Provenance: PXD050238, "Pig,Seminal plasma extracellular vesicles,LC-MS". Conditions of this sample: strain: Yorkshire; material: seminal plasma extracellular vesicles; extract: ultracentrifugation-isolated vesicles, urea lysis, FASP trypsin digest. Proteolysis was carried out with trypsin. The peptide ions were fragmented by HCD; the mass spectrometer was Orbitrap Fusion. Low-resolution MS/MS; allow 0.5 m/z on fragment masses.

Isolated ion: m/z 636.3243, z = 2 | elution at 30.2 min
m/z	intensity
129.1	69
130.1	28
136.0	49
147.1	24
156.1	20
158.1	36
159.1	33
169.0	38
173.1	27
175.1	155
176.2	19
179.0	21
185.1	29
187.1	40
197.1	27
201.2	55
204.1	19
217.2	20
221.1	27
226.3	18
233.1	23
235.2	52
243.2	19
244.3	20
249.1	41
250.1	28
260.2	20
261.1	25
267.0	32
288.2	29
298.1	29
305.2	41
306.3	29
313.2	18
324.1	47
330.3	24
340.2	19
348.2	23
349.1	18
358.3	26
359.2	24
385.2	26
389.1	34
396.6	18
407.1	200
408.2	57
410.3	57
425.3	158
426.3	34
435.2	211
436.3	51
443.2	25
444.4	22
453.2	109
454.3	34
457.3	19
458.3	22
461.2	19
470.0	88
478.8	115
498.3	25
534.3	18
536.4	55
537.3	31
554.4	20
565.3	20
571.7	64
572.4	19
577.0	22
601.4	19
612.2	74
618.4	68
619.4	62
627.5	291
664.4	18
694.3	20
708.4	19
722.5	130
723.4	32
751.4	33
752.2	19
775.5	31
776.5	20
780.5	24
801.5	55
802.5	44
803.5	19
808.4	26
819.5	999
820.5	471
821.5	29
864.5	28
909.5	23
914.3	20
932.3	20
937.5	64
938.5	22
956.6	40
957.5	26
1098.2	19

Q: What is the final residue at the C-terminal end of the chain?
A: It is arginine (R).

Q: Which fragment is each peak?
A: {"175.1": "y1 +R", "536.4": "y4 +TLF", "722.5": "y6 +SV", "819.5": "y7 +P", "956.6": "y8 +H", "478.8": "y8^2", "187.1": "b2 +EG", "453.2": "b4 +EH", "158.1": "y1-NH3", "305.2": "y2-NH3", "618.4": "y5-NH3", "801.5": "y7-H2O", "470.0": "y8-H2O^2", "169.0": "b2-H2O", "298.1": "b3-H2O", "288.2": "a3", "425.3": "a4", "435.2": "b4-H2O or y3", "627.5": "precursor-H2O^2", "454.3": "b4 isotope", "723.4": "y6 isotope", "820.5": "y7 isotope", "957.5": "y8 isotope"}

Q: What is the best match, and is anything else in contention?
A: EGEHPSVTLFR (99%)

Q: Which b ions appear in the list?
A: b2 and b4.

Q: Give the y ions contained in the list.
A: y1, y4, y6, y7 and y8.